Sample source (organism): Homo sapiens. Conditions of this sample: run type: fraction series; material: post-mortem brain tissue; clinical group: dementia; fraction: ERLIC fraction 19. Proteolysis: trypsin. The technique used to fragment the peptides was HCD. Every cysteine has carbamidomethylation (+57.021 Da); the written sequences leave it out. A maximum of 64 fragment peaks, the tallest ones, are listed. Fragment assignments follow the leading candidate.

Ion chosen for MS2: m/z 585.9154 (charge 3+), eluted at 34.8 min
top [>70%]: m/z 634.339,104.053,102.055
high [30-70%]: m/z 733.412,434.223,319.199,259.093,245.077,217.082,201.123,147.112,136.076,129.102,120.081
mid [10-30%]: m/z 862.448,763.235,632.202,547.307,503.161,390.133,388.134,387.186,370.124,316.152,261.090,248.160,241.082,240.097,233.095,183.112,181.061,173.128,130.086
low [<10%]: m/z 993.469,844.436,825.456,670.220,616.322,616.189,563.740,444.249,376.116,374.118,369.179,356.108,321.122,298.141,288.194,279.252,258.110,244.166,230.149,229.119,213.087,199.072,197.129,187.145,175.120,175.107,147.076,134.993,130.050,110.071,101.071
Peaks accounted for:
147.112: y1+ +K
248.160: y2+ +T
319.199: y3+ +A
434.223: y4+ +D
547.307: y5+ +L
634.339: y6+ +S
733.412: y7+ +V
862.448: y8+ +E
245.077: b2+ +DE
374.118: b3+ +E
503.161: b4+ +E
632.202: b5+ +E
763.235: b6+ +M
129.102: y1-H2O+
130.086: y1-NH3+
230.149: y2-H2O+
616.322: y6-H2O+
844.436: y8-H2O+
356.108: b3-H2O+
217.082: a2+
173.128: internal-SL-CO
183.112: internal-SL-H2O
201.123: internal-SL
229.119: internal-EV
233.095: internal-EM-CO
241.082: internal-EE-H2O
259.093: internal-EE
261.090: internal-EM
298.141: internal-EVS-H2O
316.152: internal-EVS
370.124: internal-EEE-H2O
387.186: internal-SLDA
388.134: internal-EEE
390.133: internal-EEM
102.055: E immonium
104.053: M immonium
Possible peptides:
1) DEEEEMMEVSLDATK [99%]
Molecular formula: C70H114N16O32S2
Explained intensity: 79%
Bond coverage: 13 of 14
Source protein: Tenascin-R (TNR, Q92752)
Protein's organism: Homo sapiens
Order not fixed by the main ion series: D1-E2